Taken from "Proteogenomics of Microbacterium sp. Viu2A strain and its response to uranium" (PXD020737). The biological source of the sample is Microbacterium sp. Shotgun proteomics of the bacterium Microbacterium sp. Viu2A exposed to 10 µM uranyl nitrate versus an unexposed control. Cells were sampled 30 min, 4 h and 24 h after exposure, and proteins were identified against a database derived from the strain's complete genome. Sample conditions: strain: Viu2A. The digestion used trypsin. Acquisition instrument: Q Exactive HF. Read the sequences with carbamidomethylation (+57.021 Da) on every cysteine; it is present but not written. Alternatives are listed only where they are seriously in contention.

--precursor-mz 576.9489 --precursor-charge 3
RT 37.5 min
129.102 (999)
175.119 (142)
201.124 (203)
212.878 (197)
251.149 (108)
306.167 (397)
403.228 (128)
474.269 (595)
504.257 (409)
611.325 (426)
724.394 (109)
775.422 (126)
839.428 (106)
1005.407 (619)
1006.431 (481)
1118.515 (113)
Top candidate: RSPYPSSDDIHAVER (0.99)
Elemental formula: C73H113N23O26
Calculated monoisotopic mass: 1727.8227 Da
Matched intensity: 47%
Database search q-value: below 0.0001
Assigned peaks: 474.269 y4, 611.325 y5, 504.257 b4, 306.167 y5 2+, 175.119 y1, 403.228 y3, 1118.515 b10, 251.149 int(IH), 839.428 y7